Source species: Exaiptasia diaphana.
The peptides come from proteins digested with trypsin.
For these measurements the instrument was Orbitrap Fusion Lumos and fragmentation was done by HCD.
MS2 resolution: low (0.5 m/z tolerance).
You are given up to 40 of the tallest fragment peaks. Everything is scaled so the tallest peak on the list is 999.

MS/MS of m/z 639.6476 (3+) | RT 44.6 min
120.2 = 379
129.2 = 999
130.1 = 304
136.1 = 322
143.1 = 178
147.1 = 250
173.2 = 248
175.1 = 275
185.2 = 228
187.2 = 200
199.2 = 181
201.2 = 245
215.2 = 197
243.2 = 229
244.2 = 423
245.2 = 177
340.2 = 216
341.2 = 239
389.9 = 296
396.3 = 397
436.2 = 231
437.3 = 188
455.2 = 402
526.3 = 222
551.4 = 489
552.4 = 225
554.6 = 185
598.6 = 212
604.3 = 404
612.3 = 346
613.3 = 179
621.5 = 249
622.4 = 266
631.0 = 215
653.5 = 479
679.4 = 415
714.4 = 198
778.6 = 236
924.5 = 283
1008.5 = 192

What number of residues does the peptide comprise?
It contains 17 residues.

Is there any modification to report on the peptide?
Yes, the peptide is modified: cyclisation to pyroglutamate on the N-terminus.

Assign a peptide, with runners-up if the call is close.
{"(-17.03)-QGSIKDPSLDDVKDFNR": "confident, 99%"}

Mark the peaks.
120.2 F immonium
175.1 y(1)+
185.2 b(4)++
340.2 y(5)++
341.2 a(4)+
389.9 y(6)++ or b(8)-H2O++
436.2 y(3)+
455.2 b(9)++
551.4 y(4)+
552.4 y(4)+ isotope
612.3 b(6)+
613.3 b(6)+ isotope
653.5 y(11)++
679.4 y(5)+
778.6 y(6)+
1008.5 y(8)+

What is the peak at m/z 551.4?
You are looking at y(4)+ at m/z 551.4, which corresponds to the last 4 residues (DFNR), charge 1+.

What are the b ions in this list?
b4, b6 and b9.

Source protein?
Unconventional myosin-VI (A0A913X8S3), residues 232 to 248.

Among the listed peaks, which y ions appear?
y1, y3, y4, y5, y6, y8 and y11.